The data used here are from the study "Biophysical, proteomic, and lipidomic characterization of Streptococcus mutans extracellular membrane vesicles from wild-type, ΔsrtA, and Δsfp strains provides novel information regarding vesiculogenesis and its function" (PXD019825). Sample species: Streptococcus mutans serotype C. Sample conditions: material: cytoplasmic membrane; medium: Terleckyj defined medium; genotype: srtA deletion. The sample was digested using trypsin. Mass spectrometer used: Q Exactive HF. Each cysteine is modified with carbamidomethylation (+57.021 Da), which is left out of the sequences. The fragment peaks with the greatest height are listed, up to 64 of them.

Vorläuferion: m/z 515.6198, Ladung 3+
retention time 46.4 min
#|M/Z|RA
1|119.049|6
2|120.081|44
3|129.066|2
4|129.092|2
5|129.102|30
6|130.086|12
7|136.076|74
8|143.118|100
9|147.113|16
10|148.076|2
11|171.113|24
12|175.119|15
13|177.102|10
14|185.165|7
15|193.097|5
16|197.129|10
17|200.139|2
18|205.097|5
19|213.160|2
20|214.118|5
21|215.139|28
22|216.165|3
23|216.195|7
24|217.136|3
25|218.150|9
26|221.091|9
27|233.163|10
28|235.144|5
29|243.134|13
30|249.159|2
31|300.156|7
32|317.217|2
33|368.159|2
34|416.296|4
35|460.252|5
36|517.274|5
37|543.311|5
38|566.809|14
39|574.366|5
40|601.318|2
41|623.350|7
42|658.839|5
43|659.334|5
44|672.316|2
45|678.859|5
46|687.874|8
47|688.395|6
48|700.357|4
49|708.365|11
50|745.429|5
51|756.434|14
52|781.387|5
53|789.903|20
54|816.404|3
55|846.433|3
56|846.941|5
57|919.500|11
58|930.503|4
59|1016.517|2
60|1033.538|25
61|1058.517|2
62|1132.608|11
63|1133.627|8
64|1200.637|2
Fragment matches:
* 317.217 = y3
* 416.296 = y4
* 756.434 = y8
* 919.500 = y9
* 460.252 = y9(2+)
* 1033.538 = y10
* 517.274 = y10(2+)
* 1132.608 = y11
* 566.809 = y11(2+)
* 623.350 = y12(2+)
* 687.874 = y13(2+)
* 171.113 = b2
* 300.156 = b3
* 846.433 = b8
* 200.139 = y4-NH3(2+)
* 1016.517 = y10-NH3
* 678.859 = y13-H2O(2+)
* 143.118 = a2
* 185.165 = internal IV-CO
* 213.160 = internal IV
* 214.118 = internal VN
* 215.139 = internal IE-CO
* 243.134 = internal IE
* 136.076 = immonium Y
Shortlist:
- GIEIVNYGGPEVAKV: good
Mods: none | Precursor error: +8.4 ppm | Backbone bonds with an ion: 9 of 14 | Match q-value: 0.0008 | Protein: NADP-dependent oxidoreductase (IGS65_004395, A0AAX1K4L8) | Neutral mass: 1543.838 Da | Stretches of unproven order: G1-I2, G9-E11, A13-V15